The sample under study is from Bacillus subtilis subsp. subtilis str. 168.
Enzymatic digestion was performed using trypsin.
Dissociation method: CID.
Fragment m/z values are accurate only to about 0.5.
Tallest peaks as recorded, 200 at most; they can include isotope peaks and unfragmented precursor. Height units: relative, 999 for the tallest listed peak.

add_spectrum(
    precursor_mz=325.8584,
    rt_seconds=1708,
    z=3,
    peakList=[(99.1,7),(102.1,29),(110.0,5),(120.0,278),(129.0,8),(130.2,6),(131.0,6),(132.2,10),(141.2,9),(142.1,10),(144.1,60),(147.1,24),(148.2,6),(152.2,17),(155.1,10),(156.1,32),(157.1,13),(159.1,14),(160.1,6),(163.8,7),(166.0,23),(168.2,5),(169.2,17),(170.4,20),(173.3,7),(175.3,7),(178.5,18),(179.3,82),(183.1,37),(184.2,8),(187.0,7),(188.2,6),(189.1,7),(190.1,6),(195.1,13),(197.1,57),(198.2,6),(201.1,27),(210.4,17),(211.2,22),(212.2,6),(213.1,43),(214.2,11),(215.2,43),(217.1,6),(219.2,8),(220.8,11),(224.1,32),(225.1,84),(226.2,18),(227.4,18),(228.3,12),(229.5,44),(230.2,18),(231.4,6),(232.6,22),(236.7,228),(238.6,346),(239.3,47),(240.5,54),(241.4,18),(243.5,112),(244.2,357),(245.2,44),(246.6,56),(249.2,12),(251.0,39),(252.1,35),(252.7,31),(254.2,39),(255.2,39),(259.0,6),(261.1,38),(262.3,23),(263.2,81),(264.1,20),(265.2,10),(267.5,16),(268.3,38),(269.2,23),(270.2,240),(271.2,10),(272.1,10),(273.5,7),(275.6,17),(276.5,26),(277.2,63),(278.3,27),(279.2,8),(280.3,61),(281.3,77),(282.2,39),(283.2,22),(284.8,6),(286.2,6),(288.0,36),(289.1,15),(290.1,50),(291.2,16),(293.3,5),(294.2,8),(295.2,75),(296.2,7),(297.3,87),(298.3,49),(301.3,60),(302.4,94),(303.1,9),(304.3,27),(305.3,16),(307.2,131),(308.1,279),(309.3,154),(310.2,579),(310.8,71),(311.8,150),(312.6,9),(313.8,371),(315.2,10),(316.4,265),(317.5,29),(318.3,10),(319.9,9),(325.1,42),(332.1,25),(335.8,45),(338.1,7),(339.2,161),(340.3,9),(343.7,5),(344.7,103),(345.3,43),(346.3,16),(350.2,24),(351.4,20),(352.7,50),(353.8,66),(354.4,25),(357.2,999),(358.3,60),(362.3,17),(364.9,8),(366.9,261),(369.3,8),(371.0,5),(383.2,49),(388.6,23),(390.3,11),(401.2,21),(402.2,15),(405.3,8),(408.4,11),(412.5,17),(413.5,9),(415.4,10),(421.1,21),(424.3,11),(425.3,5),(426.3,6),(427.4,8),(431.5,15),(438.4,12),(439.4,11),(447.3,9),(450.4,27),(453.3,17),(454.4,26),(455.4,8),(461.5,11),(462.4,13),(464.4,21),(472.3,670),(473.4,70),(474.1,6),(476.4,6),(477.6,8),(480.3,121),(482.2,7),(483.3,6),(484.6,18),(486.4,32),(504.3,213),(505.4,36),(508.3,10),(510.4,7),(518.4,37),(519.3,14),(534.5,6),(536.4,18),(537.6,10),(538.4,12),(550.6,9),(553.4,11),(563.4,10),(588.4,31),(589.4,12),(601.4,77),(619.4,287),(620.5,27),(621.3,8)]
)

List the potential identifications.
{"RLSFDLPK": 0.98}

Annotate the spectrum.
mz,ion
120.0,imm(F)
179.3,b(3)++ or y(3)++
236.7,y(4)++
244.2,y(2)
270.2,b(2)
310.2,y(5)++ or b(5)++
339.2,b(3)-H2O or y(3)-H2O
344.7,y(6)-H2O++
357.2,y(3) or b(3)
366.9,b(6)++
472.3,y(4)
473.4,y(4) M+1
504.3,b(4)
505.4,b(4) M+1
619.4,y(5) or b(5)

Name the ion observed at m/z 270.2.
The ion at m/z 270.2 is b(2), corresponding to the first 2 residues (RL), charge 1+.

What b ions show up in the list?
b2, b4 and b6.